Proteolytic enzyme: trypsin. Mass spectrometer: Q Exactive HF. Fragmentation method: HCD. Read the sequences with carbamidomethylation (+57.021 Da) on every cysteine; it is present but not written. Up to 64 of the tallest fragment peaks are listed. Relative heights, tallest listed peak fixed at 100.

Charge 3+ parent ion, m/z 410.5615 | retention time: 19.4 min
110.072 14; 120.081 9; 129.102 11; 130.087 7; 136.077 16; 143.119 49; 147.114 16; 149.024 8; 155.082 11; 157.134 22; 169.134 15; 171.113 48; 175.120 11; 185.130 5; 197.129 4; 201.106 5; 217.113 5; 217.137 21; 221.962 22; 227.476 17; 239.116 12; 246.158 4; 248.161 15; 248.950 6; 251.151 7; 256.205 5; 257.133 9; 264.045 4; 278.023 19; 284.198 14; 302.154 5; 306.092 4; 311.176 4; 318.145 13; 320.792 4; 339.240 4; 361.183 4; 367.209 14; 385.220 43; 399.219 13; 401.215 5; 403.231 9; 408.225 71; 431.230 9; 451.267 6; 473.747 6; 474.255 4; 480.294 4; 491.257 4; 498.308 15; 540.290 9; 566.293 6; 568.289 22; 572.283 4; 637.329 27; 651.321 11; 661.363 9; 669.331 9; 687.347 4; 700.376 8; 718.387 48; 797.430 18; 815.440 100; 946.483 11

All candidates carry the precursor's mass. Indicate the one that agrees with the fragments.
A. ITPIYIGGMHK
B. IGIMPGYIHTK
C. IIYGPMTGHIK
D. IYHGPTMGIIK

Candidate B. How many b and y ions does each candidate match? 1 for A, 12 for B, 1 for C and 3 for D.

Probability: 99%
What each peak is: 110.072: imm H; 129.102: y1-H2O; 130.087: y1-NH3; 136.077: imm Y; 143.119: a2; 147.114: y1; 155.082: int. PG; 171.113: b2; 239.116: int. HT; 248.161: y2; 251.151: int. IH; 256.205: a3; 284.198: b3; 302.154: int. GIM; 318.145: int. PGY; 367.209: y3-H2O; 385.220: y3; 399.219: y7-H2O²⁺; 408.225: y7²⁺; 431.230: int. PGYI; 473.747: y8²⁺; 480.294: y4-H2O; 498.308: y4; 568.289: int. PGYIH; 661.363: y5; 700.376: y6-H2O; 718.387: y6; 797.430: y7-H2O; 815.440: y7; 946.483: y8